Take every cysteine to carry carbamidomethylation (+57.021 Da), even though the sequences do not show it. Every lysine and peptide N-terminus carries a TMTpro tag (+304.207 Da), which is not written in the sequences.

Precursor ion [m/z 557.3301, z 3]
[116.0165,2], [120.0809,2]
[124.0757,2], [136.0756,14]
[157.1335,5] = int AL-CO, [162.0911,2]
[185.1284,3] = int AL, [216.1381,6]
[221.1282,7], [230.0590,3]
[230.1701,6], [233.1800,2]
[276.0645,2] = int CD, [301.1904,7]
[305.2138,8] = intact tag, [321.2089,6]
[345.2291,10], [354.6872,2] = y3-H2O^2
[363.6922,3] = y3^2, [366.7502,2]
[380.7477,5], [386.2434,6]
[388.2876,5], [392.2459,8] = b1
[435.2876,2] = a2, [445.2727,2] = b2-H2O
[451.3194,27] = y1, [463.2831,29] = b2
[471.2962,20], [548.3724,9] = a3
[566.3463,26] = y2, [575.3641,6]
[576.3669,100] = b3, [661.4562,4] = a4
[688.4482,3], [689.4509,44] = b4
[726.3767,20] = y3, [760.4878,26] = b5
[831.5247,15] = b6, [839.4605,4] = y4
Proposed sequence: SALIAALCDK
Confidence in the match: secure
Modified residues: only the fixed ones | Theoretical neutral mass: 1668.9730 Da | Error: -2.7 ppm | Cleavages seen: 9 of 9 | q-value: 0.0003 | Protein match: Immunity-related GTPase family Q protein (IRGQ, Q8WZA9) | Residues whose order the peaks leave open: none

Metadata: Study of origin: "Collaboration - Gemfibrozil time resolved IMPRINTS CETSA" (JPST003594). The origin of the sample is Homo sapiens. Conditions of this sample: strain: PC3; fraction: 18. enzyme=trypsin. Which instrument and fragmentation? Q Exactive and HCD.